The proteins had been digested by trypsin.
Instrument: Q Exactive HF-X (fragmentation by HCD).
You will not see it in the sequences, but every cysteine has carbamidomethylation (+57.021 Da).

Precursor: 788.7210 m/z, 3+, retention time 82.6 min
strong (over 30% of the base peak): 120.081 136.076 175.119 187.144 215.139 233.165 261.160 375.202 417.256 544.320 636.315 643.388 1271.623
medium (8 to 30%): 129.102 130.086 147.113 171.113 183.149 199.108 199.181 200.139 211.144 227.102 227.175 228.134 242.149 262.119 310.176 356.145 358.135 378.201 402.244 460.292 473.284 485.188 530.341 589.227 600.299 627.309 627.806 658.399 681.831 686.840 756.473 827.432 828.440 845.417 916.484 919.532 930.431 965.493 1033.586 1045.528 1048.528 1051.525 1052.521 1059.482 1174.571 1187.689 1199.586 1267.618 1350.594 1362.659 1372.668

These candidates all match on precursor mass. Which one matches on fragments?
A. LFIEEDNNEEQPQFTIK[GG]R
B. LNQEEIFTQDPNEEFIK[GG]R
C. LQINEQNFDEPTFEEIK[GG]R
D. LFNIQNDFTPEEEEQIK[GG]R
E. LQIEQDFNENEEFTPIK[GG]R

D, that is, LFNIQNDFTPEEEEQIK[GG]R.

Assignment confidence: 99%
Marked peaks: 1271.623 -> y9, 120.081 -> immonium F, 233.165 -> a2, 636.315 -> y9^2, 375.202 -> b3, 175.119 -> y1, 261.160 -> b2, 417.256 -> y2, 1045.528 -> y7, 227.102 -> internal-PE, 916.484 -> y6, 200.139 -> internal-NI-CO, 658.399 -> y4, 530.341 -> y3, 199.108 -> internal-TP, 262.119 -> internal-FN, 356.145 -> internal-PEE, 228.134 -> internal-NI, 1372.668 -> y10, 1174.571 -> y8, 242.149 -> internal-IQ, 686.840 -> y10^2, 930.431 -> y14-NH3^2, 171.113 -> internal-TP-CO, 845.417 -> b7, 485.188 -> internal-PEEE, 627.806 -> y9-NH3^2, 358.135 -> internal-QND, 627.309 -> y9-H2O^2